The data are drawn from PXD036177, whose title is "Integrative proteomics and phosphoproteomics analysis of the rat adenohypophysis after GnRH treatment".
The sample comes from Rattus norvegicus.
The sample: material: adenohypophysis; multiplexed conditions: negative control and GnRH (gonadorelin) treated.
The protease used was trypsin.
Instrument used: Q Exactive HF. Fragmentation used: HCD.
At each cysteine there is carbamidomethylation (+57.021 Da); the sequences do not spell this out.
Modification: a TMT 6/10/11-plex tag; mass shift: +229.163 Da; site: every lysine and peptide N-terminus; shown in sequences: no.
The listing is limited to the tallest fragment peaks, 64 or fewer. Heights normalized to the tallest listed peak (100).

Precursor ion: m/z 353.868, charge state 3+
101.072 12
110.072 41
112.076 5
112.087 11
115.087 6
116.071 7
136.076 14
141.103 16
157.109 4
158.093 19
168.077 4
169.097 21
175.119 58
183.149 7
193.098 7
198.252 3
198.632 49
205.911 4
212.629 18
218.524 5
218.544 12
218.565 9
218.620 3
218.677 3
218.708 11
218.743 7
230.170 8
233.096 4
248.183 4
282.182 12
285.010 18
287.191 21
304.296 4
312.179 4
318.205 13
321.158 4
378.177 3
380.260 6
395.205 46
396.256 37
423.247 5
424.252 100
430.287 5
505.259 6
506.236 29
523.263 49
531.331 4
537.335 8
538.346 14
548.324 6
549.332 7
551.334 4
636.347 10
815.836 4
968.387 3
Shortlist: {"GHLQGYR": 0.99}
Modifications: only the fixed ones | Theoretical neutral mass: 1058.5824 Da | Share of listed intensity explained: 62% | Bond coverage: 5 of 6 | Precursor neutral mass: 1058.582 Da
Marked peaks:
| m/z | ion |
|---|---|
| 101.072 | immonium Q |
| 110.072 | immonium H |
| 112.087 | immonium R-NH3 |
| 136.076 | immonium Y |
| 157.109 | y1-H2O |
| 158.093 | y1-NH3 |
| 175.119 | y1 |
| 212.629 | b2^2 |
| 230.170 | cleaved tag |
| 287.191 | b1 |
| 321.158 | y2-NH3 |
| 378.177 | y3-NH3 |
| 395.205 | y3 |
| 396.256 | a2 |
| 424.252 | b2 |
| 506.236 | y4-NH3 |
| 523.263 | y4 |
| 537.335 | b3 |
| 636.347 | y5 |